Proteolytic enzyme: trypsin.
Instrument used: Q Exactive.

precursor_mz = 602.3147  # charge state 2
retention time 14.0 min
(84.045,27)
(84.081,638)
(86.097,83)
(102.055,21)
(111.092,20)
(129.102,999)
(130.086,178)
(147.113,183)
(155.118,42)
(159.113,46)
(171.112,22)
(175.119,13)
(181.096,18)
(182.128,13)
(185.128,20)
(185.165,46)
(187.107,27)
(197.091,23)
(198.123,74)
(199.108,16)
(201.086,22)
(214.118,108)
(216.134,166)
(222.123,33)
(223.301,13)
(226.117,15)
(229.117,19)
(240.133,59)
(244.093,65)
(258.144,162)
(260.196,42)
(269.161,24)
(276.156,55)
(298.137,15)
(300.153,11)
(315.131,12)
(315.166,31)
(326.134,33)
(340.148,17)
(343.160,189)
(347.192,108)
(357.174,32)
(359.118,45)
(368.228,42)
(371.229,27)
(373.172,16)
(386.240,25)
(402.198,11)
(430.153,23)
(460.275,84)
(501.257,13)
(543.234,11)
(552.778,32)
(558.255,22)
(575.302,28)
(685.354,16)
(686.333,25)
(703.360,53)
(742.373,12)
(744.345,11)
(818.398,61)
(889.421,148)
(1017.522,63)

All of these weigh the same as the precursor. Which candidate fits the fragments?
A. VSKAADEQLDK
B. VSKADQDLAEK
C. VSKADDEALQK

Answer: B

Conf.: almost certain, 99%
Annotation: 84.045 immonium E-H2O, 84.081 immonium K-NH3, 86.097 immonium L/I, 102.055 immonium E, 129.102 y1-H2O, 130.086 y1-NH3, 147.113 y1, 159.113 a2, 187.107 b2, 258.144 y2-H2O, 276.156 y2, 300.153 int(DLA), 315.131 int(ADQ), 315.166 b6++, 347.192 y3, 357.174 int(QDL), 359.118 int(DQD), 368.228 b4-H2O, 386.240 b4, 402.198 int(SKAD), 430.153 int(ADQD), 460.275 y4, 552.778 y10++, 575.302 y5, 685.354 y6-H2O, 686.333 y6-NH3, 703.360 y6, 744.345 b7, 889.421 y8, 1017.522 y9